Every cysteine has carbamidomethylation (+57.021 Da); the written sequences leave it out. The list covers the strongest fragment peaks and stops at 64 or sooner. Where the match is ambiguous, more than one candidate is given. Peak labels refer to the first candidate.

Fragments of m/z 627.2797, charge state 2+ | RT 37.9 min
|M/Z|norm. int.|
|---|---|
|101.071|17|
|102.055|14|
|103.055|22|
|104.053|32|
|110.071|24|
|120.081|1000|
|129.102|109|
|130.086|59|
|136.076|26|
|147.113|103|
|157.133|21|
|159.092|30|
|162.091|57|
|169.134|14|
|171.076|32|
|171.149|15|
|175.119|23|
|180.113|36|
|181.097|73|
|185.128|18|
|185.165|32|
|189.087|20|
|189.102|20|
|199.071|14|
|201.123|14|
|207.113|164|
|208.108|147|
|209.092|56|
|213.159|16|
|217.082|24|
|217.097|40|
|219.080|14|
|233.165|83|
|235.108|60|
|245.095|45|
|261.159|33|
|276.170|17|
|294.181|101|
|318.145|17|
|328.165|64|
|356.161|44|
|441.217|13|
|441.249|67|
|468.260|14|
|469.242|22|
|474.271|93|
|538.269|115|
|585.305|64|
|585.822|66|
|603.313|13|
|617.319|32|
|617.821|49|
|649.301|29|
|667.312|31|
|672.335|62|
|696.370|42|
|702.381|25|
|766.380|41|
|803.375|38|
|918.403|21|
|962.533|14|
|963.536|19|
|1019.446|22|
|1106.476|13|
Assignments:
* 147.113 = y1 +K
* 294.181 = y2 +F
* 441.249 = y3 +F
* 585.305 = y5 +GS
* 672.335 = y6 +S
* 803.375 = y7 +M
* 918.403 = y8 +D
* 1019.446 = y9 +T
* 1106.476 = y10 +S
* 235.108 = b2 +FS
* 129.102 = y1-18
* 130.086 = y1-17
* 276.170 = y2-18
* 217.097 = b2-18
* 318.145 = b3-18
* 207.113 = a2
* 171.076 = internal-ST-18
* 189.087 = internal-ST
* 199.071 = internal-TD-18
* 217.082 = internal-TD
* 219.080 = internal-MS
* 104.053 = immonium M
* 120.081 = immonium F
Suggested sequence: FSTDMSGSFFK (0.99)
Elemental formula: C57H80N12O18S
Calculated mass: 1252.5434 Da
Mass error: +1.1 ppm
Share of listed intensity explained: 57%
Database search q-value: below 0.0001
Protein match: Glutamine synthetase (glnA, B6EGQ9)
Observed mass: 1252.545 Da
Residues whose order the peaks leave open: G7-S8
Another precursor seems to contribute: QPFLVEPM(ox)FK (2+, m/z 626.33): y3 441.217, y4 538.269, y5 667.312, y6 766.380

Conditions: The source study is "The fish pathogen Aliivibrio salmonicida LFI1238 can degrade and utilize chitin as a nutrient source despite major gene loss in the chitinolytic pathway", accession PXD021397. Species of origin: Aliivibrio salmonicida LFI1238. Sample conditions: strain: LFI1238; medium: minimal medium with 1% beta-chitin as sole carbon source; time: mid-exponential phase. Proteolysis: trypsin. For these measurements the instrument was Q Exactive and fragmentation was done by HCD.